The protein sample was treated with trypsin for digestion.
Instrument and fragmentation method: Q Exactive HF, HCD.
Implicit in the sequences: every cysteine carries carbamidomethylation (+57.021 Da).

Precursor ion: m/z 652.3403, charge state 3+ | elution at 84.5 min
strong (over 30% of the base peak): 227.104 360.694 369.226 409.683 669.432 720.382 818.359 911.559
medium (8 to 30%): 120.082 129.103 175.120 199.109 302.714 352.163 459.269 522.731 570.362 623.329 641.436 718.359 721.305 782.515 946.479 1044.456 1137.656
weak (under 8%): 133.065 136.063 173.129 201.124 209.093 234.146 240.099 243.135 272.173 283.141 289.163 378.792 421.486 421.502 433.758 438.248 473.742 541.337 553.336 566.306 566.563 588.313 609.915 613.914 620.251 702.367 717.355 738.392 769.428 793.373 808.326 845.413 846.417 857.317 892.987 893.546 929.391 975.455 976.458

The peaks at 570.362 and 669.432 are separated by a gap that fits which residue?
Here the gap is 99.070, a match for valine (V) with its residue mass of 99.068.

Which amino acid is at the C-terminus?
R, arginine.

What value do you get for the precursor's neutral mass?
Mass (neutral) 1953.999 Da, computed as (m/z − 1.00728) × 3.

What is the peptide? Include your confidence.
KLSLQVIEPEPGQS[Phospho]PPR
Match confidence: 0.99
Alternatives: none

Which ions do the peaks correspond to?
175.120	y(1)
272.173	y(2)
369.226	y(3)
721.305	y(6)
818.359	y(7)
409.683	y(7)^2+
1044.456	y(9)
522.731	y(9)^2+
570.362	b(5)
669.432	b(6)
782.515	b(7)
911.559	b(8)
1137.656	b(10)
438.248	y(4)-H3PO4
566.306	y(5)-H3PO4
623.329	y(6)-H3PO4
720.382	y(7)-H3PO4
360.694	y(7)-H3PO4^2+
929.391	y(8)-H2O
946.479	y(9)-H3PO4
473.742	y(9)-H3PO4^2+
553.336	b(5)-NH3
893.546	b(8)-H2O
641.436	a(6)
173.129	int(LS-CO)
199.109	int(EP-CO)
201.124	int(LS)
209.093	int(EP-H2O)
227.104	int(EP)
243.135	int(IE)
283.141	int(PGQ)

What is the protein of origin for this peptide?
Phospholipid phosphatase-related protein type 4 (PLPPR4, Q7Z2D5), residues 459 to 475.